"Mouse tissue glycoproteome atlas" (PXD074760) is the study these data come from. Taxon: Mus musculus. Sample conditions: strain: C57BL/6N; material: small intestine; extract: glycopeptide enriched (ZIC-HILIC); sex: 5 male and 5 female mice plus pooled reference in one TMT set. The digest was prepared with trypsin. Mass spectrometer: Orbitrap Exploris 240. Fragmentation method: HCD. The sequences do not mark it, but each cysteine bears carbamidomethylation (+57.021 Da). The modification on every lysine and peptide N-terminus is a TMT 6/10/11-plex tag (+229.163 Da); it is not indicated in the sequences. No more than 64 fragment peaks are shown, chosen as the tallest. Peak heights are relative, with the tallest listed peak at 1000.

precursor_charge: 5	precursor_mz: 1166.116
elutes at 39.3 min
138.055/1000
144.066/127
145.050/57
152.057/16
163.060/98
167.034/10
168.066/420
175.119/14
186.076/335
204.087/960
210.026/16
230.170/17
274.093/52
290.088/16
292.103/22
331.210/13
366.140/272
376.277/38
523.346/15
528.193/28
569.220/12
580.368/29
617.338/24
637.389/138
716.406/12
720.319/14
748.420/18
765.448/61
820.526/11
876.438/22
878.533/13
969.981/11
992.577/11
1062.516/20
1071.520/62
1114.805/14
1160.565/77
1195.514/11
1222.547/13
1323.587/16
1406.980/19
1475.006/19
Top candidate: unidentified
Precursor neutral mass: 5825.544 Da